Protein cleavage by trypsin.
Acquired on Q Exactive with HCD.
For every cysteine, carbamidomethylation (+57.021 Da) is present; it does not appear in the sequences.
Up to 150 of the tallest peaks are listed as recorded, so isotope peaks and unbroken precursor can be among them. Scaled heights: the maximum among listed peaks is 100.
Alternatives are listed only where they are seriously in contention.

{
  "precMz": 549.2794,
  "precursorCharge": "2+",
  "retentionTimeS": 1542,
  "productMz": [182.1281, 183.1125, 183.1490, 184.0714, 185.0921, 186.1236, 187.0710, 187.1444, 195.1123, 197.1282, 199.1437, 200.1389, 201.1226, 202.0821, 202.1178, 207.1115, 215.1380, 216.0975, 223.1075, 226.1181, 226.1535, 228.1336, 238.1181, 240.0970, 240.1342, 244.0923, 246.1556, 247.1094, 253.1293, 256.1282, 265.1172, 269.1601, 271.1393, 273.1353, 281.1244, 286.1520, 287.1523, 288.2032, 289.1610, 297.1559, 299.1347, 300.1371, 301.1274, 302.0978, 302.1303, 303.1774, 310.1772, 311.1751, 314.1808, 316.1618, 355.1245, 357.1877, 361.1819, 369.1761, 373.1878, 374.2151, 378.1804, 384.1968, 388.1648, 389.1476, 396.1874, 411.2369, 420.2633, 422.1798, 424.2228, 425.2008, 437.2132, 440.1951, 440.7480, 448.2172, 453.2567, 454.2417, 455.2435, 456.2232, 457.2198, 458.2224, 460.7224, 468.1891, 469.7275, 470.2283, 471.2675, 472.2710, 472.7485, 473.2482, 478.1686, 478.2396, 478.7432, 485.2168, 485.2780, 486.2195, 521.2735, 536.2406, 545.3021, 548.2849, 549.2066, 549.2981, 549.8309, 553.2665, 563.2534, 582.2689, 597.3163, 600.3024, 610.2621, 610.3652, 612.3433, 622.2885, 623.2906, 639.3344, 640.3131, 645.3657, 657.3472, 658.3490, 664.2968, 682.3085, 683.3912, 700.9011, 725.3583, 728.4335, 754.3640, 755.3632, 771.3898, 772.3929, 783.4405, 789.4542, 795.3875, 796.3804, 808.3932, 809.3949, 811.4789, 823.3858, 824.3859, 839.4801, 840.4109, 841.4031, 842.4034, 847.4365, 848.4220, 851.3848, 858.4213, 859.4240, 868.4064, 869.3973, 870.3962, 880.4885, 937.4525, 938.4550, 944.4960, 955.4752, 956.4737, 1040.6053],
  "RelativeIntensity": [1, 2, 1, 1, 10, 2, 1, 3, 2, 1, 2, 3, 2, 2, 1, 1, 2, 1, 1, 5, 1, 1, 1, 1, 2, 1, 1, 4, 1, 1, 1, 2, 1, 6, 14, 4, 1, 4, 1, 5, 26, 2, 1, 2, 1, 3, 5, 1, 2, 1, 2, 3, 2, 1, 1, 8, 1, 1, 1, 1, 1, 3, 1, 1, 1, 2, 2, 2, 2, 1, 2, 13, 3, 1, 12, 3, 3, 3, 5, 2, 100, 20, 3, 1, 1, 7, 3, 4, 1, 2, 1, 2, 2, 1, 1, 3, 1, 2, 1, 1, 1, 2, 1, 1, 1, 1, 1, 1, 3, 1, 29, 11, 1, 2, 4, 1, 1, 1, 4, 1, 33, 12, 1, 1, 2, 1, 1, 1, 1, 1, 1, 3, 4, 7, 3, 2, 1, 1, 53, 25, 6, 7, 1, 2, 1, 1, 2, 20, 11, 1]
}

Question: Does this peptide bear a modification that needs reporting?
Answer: No reportable modification.

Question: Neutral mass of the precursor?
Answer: The m/z less the proton mass (1.00728), all multiplied by 2, is 1096.544 Da.

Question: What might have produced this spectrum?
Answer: {"AAPSNWPAGAR": "almost certain"}

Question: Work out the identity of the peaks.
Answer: 184.0714 [int(SN-H2O)]; 185.0921 [int(PS)]; 202.0821 [int(SN)]; 226.1181 [int(PAG)]; 238.1181 [int(APS-H2O)]; 240.1342 [b(3)]; 246.1556 [y(2)]; 256.1282 [int(APS)]; 273.1353 [int(NW-CO)]; 281.1244 [int(PSN-H2O)]; 286.1520 [y(3)-NH3]; 287.1523 [y(3)-NH3 M+1]; 297.1559 [int(PAGA)]; 299.1347 [int(PSN)]; 300.1371 [int(PSN) M+1]; 301.1274 [int(NW)]; 303.1774 [y(3)]; 357.1877 [y(4)-NH3]; 374.2151 [y(4)]; 388.1648 [int(SNW)]; 454.2417 [y(5)-NH3]; 455.2435 [y(5)-NH3 M+1]; 469.7275 [y(9)-NH3²⁺]; 470.2283 [y(9)-NH3²⁺ M+1]; 471.2675 [y(5)]; 472.2710 [y(5) M+1]; 478.2396 [y(9)²⁺]; 478.7432 [y(9)²⁺ M+1]; 485.2168 [int(PSNW)]; 486.2195 [int(PSNW) M+1]; 582.2689 [int(PSNWP)]; 610.2621 [b(6)-NH3]; 657.3472 [y(6)]; 658.3490 [y(6) M+1]; 754.3640 [y(7)-NH3]; 755.3632 [y(7)-NH3 M+1]; 771.3898 [y(7)]; 772.3929 [y(7) M+1]; 840.4109 [y(8)-H2O]; 841.4031 [y(8)-NH3]; 842.4034 [y(8)-NH3 M+1]; 858.4213 [y(8)]; 859.4240 [y(8) M+1]; 938.4550 [y(9)-NH3]; 955.4752 [y(9)]; 956.4737 [y(9) M+1]

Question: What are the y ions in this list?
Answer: y2, y3, y4, y5, y6, y7, y8 and y9.

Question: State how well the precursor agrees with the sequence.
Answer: theoretical_mz=549.2780; error=+2.6 ppm.

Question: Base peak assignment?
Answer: m/z 471.2675 = y(5); the last 5 residues (PAGAR), charge 1+.

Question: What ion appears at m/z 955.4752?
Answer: The identity of the m/z 955.4752 peak is y(9): the last 9 residues (PSNWPAGAR), charge 1+.